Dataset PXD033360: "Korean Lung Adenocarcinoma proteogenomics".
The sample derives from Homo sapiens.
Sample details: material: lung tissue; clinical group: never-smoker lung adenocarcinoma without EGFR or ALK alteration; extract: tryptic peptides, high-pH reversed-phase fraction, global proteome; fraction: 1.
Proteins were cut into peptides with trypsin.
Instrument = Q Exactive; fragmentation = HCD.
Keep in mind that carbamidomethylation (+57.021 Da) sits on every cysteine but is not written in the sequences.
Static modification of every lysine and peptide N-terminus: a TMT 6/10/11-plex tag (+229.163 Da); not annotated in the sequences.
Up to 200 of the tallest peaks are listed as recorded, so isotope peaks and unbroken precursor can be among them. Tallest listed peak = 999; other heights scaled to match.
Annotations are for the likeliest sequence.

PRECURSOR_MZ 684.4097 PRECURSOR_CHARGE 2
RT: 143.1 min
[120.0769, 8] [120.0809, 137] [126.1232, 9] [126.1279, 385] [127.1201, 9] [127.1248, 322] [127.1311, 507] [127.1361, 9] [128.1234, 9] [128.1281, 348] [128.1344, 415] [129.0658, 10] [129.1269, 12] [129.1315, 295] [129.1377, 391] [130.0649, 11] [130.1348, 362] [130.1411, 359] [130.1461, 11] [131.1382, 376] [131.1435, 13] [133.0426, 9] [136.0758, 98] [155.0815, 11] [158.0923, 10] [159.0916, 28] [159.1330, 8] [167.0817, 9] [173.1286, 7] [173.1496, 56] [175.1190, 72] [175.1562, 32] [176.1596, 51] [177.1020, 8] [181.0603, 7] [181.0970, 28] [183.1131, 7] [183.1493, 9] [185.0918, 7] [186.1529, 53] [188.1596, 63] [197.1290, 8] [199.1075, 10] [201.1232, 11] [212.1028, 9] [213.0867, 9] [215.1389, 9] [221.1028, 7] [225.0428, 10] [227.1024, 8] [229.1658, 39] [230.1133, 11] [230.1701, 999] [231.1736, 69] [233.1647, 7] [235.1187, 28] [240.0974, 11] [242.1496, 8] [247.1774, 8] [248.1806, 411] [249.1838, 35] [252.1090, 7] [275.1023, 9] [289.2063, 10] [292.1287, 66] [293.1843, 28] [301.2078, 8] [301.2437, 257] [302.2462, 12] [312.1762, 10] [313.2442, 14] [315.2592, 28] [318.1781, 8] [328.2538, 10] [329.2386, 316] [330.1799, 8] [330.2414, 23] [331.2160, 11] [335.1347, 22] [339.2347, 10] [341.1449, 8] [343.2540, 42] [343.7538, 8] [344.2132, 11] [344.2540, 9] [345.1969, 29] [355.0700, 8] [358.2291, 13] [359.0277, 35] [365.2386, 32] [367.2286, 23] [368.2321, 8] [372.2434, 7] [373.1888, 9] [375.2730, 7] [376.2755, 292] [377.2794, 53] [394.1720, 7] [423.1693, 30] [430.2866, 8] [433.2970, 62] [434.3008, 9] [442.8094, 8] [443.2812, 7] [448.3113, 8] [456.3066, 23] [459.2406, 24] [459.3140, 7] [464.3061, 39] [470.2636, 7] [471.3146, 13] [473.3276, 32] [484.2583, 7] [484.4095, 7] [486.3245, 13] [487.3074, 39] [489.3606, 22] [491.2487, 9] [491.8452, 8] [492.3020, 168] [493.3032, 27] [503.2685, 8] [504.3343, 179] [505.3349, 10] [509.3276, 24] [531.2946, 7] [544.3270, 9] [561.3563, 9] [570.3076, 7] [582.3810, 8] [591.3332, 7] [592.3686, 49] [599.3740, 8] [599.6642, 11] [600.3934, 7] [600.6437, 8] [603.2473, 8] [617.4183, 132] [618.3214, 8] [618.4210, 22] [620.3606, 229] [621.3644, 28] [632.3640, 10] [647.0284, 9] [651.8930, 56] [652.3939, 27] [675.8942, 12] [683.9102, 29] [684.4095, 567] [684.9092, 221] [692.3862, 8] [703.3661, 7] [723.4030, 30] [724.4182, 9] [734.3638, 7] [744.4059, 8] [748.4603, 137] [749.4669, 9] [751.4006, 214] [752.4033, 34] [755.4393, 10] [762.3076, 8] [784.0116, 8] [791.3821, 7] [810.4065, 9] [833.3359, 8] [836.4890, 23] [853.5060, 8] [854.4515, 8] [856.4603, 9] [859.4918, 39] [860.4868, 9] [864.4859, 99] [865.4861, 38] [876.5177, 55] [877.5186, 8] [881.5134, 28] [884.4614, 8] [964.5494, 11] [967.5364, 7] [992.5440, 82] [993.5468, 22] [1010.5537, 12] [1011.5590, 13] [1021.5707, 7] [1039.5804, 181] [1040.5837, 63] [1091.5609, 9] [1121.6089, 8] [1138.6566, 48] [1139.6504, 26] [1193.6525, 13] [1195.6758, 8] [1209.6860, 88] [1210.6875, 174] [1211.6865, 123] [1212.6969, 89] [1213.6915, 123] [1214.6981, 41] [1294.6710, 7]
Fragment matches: 126.1232 (reporter) | 126.1279 (reporter) | 127.1201 (reporter) | 127.1248 (reporter) | 127.1311 (reporter) | 127.1361 (reporter) | 128.1234 (reporter) | 128.1281 (reporter) | 128.1344 (reporter) | 129.1269 (reporter) | 129.1315 (reporter) | 129.1377 (reporter) | 130.1348 (reporter) | 130.1411 (reporter) | 130.1461 (reporter) | 131.1382 (reporter) | 131.1435 (reporter) | 136.0758 (imm. Y) | 230.1701 (whole tag) | 231.1736 (whole tag isotope) | 242.1496 (internal LQ) | 292.1287 (internal YQ) | 301.2437 (a1) | 302.2462 (a1 isotope) | 329.2386 (b1) | 330.2414 (b1 isotope) | 373.1888 (internal QML) | 376.2755 (y1) | 377.2794 (y1 isotope) | 423.1693 (internal YQM) | 464.3061 (a2) | 486.3245 (y2-H2O) | 487.3074 (y2-NH3) | 492.3020 (b2) | 493.3032 (b2 isotope) | 504.3343 (y2) | 505.3349 (y2 isotope) | 592.3686 (a3) | 600.3934 (y3-NH3) | 617.4183 (y3) | 618.4210 (y3 isotope) | 620.3606 (b3) | 621.3644 (b3 isotope) | 675.8942 (precursor-NH3++) | 684.4095 (precursor++) | 684.9092 (precursor++ isotope) | 723.4030 (a4) | 748.4603 (y4) | 749.4669 (y4 isotope) | 751.4006 (b4) | 752.4033 (b4 isotope) | 836.4890 (a5) | 859.4918 (y5-NH3) | 864.4859 (b5) | 865.4861 (b5 isotope) | 876.5177 (y5) | 877.5186 (y5 isotope) | 964.5494 (a6) | 992.5440 (b6) | 993.5468 (b6 isotope) | 1039.5804 (y6) | 1040.5837 (y6 isotope)
Possible peptides:
  VYQMLQK (confident)
Molecular formula: C57[13C]8H108N12[15N]2O15S | Calculated monoisotopic mass: 1366.8048 Da | Intensity explained: 74% | Cleavages seen: 6 of 6 | Source protein: Receptor-interacting serine/threonine-protein kinase 1 (RIPK1, Q13546) | Position in protein: 628-634 | Organism: Homo sapiens | Observed mass: 1366.805 Da